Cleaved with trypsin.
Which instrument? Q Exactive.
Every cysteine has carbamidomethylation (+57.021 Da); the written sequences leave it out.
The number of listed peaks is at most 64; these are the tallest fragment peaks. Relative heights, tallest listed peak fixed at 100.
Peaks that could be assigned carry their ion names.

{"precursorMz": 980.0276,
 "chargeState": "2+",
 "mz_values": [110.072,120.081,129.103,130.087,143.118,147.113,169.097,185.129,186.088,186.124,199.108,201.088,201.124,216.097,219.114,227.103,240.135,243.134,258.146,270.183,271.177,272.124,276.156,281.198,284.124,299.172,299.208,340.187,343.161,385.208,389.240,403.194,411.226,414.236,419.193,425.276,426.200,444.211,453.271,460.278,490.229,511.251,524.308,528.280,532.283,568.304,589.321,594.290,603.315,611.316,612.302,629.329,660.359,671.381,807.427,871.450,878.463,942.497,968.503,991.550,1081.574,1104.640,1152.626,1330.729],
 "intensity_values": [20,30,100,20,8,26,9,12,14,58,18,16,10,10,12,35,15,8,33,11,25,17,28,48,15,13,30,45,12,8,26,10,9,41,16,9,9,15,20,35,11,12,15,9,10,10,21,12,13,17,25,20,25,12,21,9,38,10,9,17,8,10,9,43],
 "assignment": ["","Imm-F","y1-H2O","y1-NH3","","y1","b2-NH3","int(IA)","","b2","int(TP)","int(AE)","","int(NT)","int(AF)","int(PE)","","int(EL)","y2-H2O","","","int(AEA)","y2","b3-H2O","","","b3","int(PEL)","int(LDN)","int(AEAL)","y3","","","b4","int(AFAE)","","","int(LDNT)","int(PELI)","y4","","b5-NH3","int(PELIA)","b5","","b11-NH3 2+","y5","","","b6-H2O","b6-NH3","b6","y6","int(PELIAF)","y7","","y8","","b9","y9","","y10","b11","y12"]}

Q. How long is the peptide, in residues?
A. Peptide length = 18 residues.

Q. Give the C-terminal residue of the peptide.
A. K = lysine.

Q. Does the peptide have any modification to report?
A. No modification to report.

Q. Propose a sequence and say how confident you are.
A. GKLDNTPELIAFAEALEK
How sure: very high, 99%
Next best: none

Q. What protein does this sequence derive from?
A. Isocitrate dehydrogenase [NADP] (tca-5, V5ILI1), residues 395 to 412.

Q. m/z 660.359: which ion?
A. The ion y6 accounts for m/z 660.359: the last 6 residues (AEALEK), charge 1+.

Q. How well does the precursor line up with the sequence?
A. The error is +2.3 ppm, given a calculated m/z of 980.0253.

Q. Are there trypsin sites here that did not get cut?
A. No cut occurred after K2, so the count is 1.